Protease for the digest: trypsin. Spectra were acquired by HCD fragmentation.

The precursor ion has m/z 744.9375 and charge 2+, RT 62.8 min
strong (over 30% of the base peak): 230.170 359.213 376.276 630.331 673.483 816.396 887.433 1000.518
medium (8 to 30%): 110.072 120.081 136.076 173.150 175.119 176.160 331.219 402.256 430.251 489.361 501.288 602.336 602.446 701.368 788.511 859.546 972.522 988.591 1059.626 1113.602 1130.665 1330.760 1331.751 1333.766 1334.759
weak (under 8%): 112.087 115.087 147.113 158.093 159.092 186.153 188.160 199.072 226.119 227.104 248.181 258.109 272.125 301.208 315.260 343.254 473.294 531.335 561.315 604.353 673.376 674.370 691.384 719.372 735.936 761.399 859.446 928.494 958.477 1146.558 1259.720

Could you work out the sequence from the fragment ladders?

Precursor: m/z 744.9375; charge: 2+; neutral mass: 1487.860 Da.

Take water plus a proton (19.018) as the start and read the y series from the C-terminus:
y1 376.276: +357.258 = K(+229.16)
y2 489.361: +113.085 = L/I
y3 602.446: +113.085 = L/I
y4 673.483: +71.037 = A
y5 788.511: +115.028 = D
y6 859.546: +71.035 = A
y7 988.591: +129.045 = E
y8 1059.626: +71.035 = A
y9 1130.665: +71.039 = A
Taking the last y ion from MH+ leaves 358.20 = E with the terminal +229.16

Here is the b series, read from the N-terminus and starting from a proton (1.007):
b1 359.213: +358.206 = E with the terminal +229.16
b2 430.251: +71.038 = A
b3 501.288: +71.037 = A
b4 630.331: +129.043 = E
b5 701.368: +71.037 = A
b6 816.396: +115.028 = D
b7 887.433: +71.037 = A
b8 1000.518: +113.085 = L/I
b9 1113.602: +113.084 = L/I
(MH+ - H2O) less the final b ion: 357.26 = K(+229.16)

The sequence assigned to this spectrum is (tmt)-EAAEADALIK(tmt), and its computed mass is 1487.860 Da. Note that the steps do not separate L from I.

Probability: 99%
Peaks accounted for:
230.170 intact tag
816.396 b6
887.433 b7
376.276 y1
359.213 b1
1000.518 b8
673.483 y4
630.331 b4
501.288 b3
430.251 b2
489.361 y2
331.219 a1
602.446 y3
701.368 b5
859.546 y6
1130.665 y9
1113.602 b9
788.511 y5
402.256 a2
602.336 a4
988.591 y7
972.522 a8
1059.626 y8
473.294 a3
673.376 a5
735.936 precursor-H2O++
258.109 internal ADA
272.125 internal AAE